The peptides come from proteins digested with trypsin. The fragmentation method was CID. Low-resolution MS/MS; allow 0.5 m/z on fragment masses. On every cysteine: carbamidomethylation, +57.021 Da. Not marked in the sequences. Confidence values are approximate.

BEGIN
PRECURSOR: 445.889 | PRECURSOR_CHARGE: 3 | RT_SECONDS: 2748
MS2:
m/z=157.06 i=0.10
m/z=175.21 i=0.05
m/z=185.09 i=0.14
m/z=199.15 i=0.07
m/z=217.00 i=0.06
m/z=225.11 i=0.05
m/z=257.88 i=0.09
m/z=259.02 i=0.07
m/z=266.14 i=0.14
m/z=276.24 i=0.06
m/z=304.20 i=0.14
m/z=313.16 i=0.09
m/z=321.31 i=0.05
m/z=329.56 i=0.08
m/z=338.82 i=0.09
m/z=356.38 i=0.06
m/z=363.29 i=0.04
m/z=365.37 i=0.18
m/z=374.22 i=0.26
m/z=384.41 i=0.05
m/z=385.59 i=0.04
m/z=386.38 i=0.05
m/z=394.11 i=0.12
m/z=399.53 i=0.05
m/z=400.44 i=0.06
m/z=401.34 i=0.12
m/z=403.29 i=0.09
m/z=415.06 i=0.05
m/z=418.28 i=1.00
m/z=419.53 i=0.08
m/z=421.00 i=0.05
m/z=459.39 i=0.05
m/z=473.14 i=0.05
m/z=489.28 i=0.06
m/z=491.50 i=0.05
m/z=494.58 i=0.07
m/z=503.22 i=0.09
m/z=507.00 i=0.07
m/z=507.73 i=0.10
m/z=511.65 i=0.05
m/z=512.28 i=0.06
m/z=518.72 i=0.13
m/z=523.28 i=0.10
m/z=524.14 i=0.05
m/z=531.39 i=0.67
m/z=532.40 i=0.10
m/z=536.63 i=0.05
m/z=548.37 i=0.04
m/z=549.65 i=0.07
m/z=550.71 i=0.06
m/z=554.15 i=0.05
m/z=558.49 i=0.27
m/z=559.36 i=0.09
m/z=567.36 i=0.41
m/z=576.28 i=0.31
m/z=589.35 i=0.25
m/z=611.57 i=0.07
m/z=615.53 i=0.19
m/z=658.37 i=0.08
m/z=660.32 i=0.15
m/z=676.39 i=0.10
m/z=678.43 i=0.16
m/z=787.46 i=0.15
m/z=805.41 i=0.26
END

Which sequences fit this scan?
ALQEFSELNER - confident, 99%

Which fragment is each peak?
175.21 [y1]; 304.20 [y2]; 418.28 [y3]; 531.39 [y4]; 266.14 [y4++]; 660.32 [y5]; 374.22 [y6++]; 512.28 [y8++]; 576.28 [y9++]; 185.09 [b2]; 313.16 [b3]; 589.35 [b5]; 676.39 [b6]; 338.82 [b6++]; 805.41 [b7]; 403.29 [b7++]; 365.37 [y6-H2O++]; 567.36 [y9-H2O++]; 658.37 [b6-H2O]; 532.40 [y4 isotope]

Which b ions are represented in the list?
b2, b3, b5, b6 and b7.

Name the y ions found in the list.
y1, y2, y3, y4, y5, y6, y8 and y9.